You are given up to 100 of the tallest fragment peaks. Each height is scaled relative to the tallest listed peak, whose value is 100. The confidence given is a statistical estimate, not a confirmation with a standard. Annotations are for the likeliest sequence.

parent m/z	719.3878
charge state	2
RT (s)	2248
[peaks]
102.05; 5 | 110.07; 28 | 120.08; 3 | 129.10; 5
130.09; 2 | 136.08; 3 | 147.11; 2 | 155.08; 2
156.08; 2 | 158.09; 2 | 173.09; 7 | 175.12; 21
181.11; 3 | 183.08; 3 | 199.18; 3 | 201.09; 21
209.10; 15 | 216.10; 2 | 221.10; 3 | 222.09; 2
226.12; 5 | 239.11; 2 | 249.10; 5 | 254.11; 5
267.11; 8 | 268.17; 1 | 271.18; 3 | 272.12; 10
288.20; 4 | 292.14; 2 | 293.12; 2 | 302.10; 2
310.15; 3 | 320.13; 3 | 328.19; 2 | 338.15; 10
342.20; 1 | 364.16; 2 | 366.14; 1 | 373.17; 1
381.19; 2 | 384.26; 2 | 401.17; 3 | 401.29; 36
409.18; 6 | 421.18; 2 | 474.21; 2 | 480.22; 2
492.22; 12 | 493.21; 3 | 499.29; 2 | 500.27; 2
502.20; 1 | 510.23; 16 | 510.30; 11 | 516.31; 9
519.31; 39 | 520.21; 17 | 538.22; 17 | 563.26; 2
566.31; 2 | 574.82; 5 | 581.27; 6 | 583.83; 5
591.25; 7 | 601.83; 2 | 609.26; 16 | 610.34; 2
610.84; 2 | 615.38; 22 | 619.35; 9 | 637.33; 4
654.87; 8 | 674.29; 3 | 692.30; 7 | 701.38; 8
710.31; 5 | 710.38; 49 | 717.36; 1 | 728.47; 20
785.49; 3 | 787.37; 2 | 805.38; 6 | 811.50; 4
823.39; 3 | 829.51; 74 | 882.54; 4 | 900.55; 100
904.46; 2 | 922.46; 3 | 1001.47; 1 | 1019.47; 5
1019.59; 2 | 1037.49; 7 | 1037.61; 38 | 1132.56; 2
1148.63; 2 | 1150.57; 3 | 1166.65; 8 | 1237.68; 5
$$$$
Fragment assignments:
175.12: y1+ +R
288.20: y2+ +I
401.29: y3+ +L
516.31: y4+ +D
615.38: y5+ +V
728.47: y6+ +I
829.51: y7+ +T
900.55: y8+ +A
1037.61: y9+ +H
519.31: y9++
1166.65: y10+ +E
583.83: y10++
1237.68: y11+ +A
619.35: y11++
654.87: y12++ +A
201.09: b2+ +EA
272.12: b3+ +A
401.17: b4+ +E
538.22: b5+ +H
609.26: b6+ +A
710.31: b7+ +T
823.39: b8+ +I
922.46: b9+ +V
1037.49: b10+ +D
1150.57: b11+ +L
158.09: y1-NH3+
271.18: y2-NH3+
384.26: y3-NH3+
499.29: y4-NH3+
811.50: y7-H2O+
882.54: y8-H2O+
1019.59: y9-H2O+
510.30: y9-H2O++
1148.63: y10-H2O+
574.82: y10-H2O++
610.34: y11-H2O++
183.08: b2-H2O+
254.11: b3-H2O+
520.21: b5-H2O+
591.25: b6-H2O+
692.30: b7-H2O+
805.38: b8-H2O+
904.46: b9-H2O+
1019.47: b10-H2O+
1132.56: b11-H2O+
102.05: a1+
173.09: a2+
373.17: a4+
510.23: a5+
581.27: a6+
710.38: precursor-H2O++
181.11: int HA-CO
209.10: int HA
239.11: int EH-CO
249.10: int EH-H2O
267.11: int EH
292.14: int HAT-H2O
310.15: int HAT
320.13: int AEH-H2O
328.19: int IVD
338.15: int AEH
342.20: int DLI
409.18: int AAEH
110.07: imm(H)
610.84: y11-H2O++ 13C
Best hit: EAAEHATIVDLIR
Probability: 99%
PTMs: none | Elemental formula: C62H104N18O21 | Monoisotopic mass: 1436.7623 Da | Explained intensity: 89% | Cleavages seen: 12 of 12 | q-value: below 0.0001

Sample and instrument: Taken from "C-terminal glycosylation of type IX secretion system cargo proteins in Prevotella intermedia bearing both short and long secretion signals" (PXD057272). Source species: Prevotella intermedia ATCC 25611 = DSM 20706. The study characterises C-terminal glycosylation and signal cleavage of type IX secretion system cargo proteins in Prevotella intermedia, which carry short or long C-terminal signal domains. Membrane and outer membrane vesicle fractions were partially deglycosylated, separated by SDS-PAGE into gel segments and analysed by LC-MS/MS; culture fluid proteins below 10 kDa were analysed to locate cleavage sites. Conditions of this sample: strain: ATCC 25611; medium: brain-heart infusion and tryptic soy broth with hemin, vitamin K and cysteine; time: 24 h growth. Proteins were digested with trypsin. Instrument for these spectra: Orbitrap Fusion Lumos.